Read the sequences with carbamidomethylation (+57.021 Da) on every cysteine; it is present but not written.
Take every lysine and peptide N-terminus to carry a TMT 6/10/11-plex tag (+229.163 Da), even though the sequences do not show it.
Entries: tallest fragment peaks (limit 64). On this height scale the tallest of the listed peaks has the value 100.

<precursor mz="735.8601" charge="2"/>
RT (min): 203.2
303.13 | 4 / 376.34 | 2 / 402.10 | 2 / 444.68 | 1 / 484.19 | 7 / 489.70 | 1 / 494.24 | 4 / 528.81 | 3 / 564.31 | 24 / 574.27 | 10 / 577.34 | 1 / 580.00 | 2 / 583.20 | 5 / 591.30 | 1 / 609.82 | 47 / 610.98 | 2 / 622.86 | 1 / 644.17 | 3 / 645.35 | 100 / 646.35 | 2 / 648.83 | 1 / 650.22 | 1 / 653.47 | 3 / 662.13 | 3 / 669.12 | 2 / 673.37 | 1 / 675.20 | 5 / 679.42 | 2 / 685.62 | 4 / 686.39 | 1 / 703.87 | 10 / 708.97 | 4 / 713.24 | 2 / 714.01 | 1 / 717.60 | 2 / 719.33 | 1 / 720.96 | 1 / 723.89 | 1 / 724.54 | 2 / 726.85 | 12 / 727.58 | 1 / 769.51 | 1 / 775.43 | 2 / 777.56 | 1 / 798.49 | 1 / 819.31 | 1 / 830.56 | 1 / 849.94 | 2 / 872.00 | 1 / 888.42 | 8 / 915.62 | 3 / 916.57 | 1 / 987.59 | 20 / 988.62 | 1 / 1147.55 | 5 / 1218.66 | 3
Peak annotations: 484.19 -> y4 | 583.20 -> y5 | 888.42 -> b6 | 987.59 -> b7 | 1147.55 -> b8 | 1218.66 -> b9 | 726.85 -> prec-H2O(2+) | 988.62 -> b7 isotope
Ranked matches:
1) IEGDMIVCAAY (prob. 0.90)
Monoisotopic mass: 1469.7097 Da; Error: -2.8 ppm; Cleavages seen: 4 of 10; Source protein: Large ribosomal subunit protein uL18 (Rpl5, P09895); Organism: Rattus norvegicus; Precursor neutral mass: 1469.706 Da; Specificity: one end was not made by the enzyme; Order not shown by the fragments: I1-I6, A10-Y11

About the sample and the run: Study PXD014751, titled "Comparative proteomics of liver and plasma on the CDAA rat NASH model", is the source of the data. The sample derives from Rattus norvegicus. The sample: strain: Han Wistar (RjHan:WI); time: 12 weeks on diet; diet: CDAA and CSAA animals mixed in one TMT plex. Proteins were subjected to digestion with trypsin. Precursors were fragmented using CID; instrument: Orbitrap Fusion Lumos. Fragments were measured at unit resolution, so match them within 0.5 m/z.